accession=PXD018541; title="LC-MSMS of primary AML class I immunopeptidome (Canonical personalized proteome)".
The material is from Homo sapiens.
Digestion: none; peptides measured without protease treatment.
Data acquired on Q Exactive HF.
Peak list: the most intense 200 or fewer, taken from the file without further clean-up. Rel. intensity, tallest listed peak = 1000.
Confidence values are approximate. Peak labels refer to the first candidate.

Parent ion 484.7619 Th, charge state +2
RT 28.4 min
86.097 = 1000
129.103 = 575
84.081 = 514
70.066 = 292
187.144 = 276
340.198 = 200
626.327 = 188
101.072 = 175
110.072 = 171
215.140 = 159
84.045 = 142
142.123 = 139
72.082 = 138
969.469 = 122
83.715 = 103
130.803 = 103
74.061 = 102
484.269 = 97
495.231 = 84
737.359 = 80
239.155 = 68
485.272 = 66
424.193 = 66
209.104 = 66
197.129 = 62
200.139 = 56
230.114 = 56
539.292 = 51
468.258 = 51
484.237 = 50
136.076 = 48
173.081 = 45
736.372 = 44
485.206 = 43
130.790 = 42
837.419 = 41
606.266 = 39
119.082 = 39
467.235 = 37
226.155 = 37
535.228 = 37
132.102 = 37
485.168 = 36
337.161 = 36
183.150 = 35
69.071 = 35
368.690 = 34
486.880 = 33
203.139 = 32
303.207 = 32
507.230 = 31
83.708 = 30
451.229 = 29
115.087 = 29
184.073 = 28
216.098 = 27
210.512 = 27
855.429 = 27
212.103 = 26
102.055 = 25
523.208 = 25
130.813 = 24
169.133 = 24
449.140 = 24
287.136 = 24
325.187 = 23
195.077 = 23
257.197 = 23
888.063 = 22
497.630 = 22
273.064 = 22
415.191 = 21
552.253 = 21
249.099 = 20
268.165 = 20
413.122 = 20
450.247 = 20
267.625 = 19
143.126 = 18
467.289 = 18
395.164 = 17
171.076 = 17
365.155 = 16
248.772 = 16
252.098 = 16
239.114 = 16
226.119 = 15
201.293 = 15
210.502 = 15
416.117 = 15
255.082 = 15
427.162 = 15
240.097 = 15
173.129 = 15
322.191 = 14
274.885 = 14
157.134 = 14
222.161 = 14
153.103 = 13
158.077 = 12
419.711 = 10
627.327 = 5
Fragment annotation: 132.102 = y1 +L, 203.139 = y2 +A, 340.198 = y3 +H, 468.258 = y4 +Q, 539.292 = y5 +A, 626.327 = y6 +S, 855.429 = y8 +TQ, 215.140 = b2 +IT, 837.419 = b8, 450.247 = y4-H2O, 451.229 = y4-NH3, 226.119 = y4-NH3 2+, 736.372 = y7-H2O, 737.359 = y7-NH3, 368.690 = y7-H2O 2+, 419.711 = y8-NH3 2+, 197.129 = b2-H2O, 325.187 = b3-H2O, 187.144 = a2, 287.136 = QSA internal, 337.161 = AQH internal, 415.191 = QSAQ internal, 424.193 = SAQH internal, 74.061 = immonium T, 84.045 = immonium Q-NH3, 86.097 = immonium L/I, 101.072 = immonium Q, 110.072 = immonium H, 627.327 = y6 isotope
Putative peptide: ITQSAQHAL
How sure: 0.99
Precursor mass error: +0.6 ppm; Backbone bonds with an ion: 8 of 8; Source protein: Interleukin enhancer-binding factor 3 (ILF3, Q12906); Position in protein: 314-322; Taxon: Homo sapiens; Neutral mass: 967.509 Da; Residues the ladder does not order: none